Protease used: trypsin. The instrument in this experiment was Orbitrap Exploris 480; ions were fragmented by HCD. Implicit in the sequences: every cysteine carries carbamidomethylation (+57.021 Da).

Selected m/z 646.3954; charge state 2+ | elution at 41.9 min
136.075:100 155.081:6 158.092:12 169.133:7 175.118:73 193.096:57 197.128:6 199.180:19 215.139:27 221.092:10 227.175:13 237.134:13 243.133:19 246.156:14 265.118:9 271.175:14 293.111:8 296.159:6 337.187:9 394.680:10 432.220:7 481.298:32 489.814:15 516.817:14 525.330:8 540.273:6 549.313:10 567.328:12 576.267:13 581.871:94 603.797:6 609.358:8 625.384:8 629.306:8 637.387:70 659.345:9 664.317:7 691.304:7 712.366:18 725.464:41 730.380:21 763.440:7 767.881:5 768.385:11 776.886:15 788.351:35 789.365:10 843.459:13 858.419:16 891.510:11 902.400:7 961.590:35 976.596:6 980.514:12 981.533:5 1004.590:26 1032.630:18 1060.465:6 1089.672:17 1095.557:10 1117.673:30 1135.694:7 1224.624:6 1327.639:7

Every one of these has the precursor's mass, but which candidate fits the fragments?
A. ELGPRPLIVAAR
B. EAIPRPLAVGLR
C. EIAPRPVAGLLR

The answer is C.

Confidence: very high
Assignments:
158.092: y1-NH3
169.133: int. PV-CO
175.118: y1
197.128: int. PV
199.180: int. LL-CO
215.139: a2
227.175: int. LL
243.133: b2
271.175: y2-NH3
296.159: b3-H2O
481.298: y9-NH3++
489.814: y9++
516.817: y10-NH3++
525.330: y10++
549.313: b5-H2O
567.328: b5
581.871: y11++
637.387: p-H2O++
725.464: y7
763.440: b7
891.510: b9
961.590: y9-NH3
976.596: a10
1004.590: b10
1032.630: y10-NH3
1089.672: a11
1117.673: b11